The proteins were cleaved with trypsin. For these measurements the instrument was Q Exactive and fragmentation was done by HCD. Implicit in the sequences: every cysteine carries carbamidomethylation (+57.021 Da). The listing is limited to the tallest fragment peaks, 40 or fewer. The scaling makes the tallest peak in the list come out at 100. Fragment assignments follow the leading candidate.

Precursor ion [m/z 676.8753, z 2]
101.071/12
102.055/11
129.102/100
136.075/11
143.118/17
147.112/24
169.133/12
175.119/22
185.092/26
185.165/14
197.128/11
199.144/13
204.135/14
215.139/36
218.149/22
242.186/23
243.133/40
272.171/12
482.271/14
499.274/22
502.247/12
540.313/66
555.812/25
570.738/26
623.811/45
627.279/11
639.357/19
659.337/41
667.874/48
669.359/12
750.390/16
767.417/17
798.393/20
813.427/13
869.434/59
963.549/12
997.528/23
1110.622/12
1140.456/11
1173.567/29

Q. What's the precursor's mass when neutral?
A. Taking the proton mass 1.00728 off the m/z and then multiplying by 2 gives 1351.736 Da.

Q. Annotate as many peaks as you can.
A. {"y1 +K": 147.112, "y2 +A": 218.149, "y5 +PPQ": 540.313, "y6 +E": 669.359, "y7 +E": 798.393, "y8 +A": 869.434, "y9 +K": 997.528, "y9^2": 499.274, "y10 +L": 1110.622, "y10^2": 555.812, "b2 +EI": 243.133, "b7": 813.427, "y1-H2O": 129.102, "a1": 102.055, "a2": 215.139, "prec-H2O^2": 667.874, "internal LK": 242.186, "imm. Q": 101.071}

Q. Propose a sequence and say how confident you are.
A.
- EILKAEEPPQAK - 0.99

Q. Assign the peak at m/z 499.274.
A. You are looking at y9^2 at m/z 499.274, which corresponds to the last 9 residues (KAEEPPQAK), charge 2+.

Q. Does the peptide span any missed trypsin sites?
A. The peptide has 1, after K4.

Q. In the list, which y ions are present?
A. y1, y2, y5, y6, y7, y8, y9 and y10.